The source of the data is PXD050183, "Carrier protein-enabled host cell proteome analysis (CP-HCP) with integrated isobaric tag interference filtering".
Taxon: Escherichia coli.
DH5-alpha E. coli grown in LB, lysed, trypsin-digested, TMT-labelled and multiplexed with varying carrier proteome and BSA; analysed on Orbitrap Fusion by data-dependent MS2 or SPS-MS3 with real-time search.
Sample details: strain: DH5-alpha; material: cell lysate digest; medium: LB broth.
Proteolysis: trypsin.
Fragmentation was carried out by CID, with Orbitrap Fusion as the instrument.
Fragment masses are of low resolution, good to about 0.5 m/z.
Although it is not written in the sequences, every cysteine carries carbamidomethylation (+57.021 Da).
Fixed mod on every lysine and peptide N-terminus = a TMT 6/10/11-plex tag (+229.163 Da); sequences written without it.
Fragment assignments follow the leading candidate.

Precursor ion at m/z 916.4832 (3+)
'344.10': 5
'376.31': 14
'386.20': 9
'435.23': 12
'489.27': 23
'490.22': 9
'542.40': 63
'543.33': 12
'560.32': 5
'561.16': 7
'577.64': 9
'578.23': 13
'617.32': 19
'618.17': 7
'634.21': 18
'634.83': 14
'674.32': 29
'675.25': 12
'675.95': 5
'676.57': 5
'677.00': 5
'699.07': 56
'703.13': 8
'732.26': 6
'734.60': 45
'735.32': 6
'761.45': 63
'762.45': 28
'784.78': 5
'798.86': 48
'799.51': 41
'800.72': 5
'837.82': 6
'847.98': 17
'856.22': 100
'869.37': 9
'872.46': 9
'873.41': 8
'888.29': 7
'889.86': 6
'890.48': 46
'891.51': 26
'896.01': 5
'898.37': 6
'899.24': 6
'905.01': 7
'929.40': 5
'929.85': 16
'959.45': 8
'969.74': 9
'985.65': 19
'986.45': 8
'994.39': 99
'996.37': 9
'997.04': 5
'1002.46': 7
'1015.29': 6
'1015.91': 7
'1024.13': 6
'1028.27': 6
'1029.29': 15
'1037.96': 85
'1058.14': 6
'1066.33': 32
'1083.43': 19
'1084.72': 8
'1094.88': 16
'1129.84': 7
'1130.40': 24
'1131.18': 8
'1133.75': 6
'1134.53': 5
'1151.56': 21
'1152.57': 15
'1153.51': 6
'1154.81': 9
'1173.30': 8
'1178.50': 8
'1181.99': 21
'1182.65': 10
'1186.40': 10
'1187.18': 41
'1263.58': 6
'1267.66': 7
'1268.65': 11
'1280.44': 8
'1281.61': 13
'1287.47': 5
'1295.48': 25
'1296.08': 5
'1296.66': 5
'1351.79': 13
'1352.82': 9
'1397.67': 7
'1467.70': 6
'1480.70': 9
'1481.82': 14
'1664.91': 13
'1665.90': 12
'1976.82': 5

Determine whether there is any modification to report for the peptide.
None to report.

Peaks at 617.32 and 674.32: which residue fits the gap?
A difference of 57.00 is observed; it matches glycine (G), residue mass 57.02.

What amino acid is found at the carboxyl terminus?
K (lysine).

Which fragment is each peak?
b14²⁺ 856.22, b16²⁺ 994.39, b17²⁺ 1037.96, b8²⁺ or y3-H2O 542.40, y6 761.45, b11²⁺ 699.07, b13²⁺ 798.86, y7 890.48, b12²⁺ 734.60, b18²⁺ 1066.33, y5 674.32, y6 13C 762.45, y7 13C 891.51, b20²⁺ 1130.40, y2 489.27, y21²⁺ 1181.99, y9 1151.56, b8 1083.43, y4 617.32, b10²⁺ 634.21, b19²⁺ 1094.88, b15²⁺ 929.85, y9 13C 1152.57, y1 376.31, y14 1664.91, b9²⁺ 578.23, b6²⁺ 435.23, y5 13C 675.25, y14 13C 1665.90, b21²⁺ 1186.40, b6 869.37, b1 386.20, y7-H2O 872.46, y2 13C 490.22, y12 1480.70, y19²⁺ 1084.72, b10 1267.66, y4 13C 618.17, y10-NH3 1263.58, b12 1467.70, y3 560.32, y11²⁺ 676.57

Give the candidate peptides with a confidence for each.
RPPSSDVDAIEAENFESGGALK [99%]

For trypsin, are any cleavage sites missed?
It has none.

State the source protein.
ECF RNA polymerase sigma-E factor (rpoE, P0AGB8), residues 92 to 113.

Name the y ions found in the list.
y1, y2, y3, y4, y5, y6, y7, y9, y11, y12, y14, y19 and y21.

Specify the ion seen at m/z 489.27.
You are looking at y2 at m/z 489.27, which corresponds to the last 2 residues (LK), charge 1+.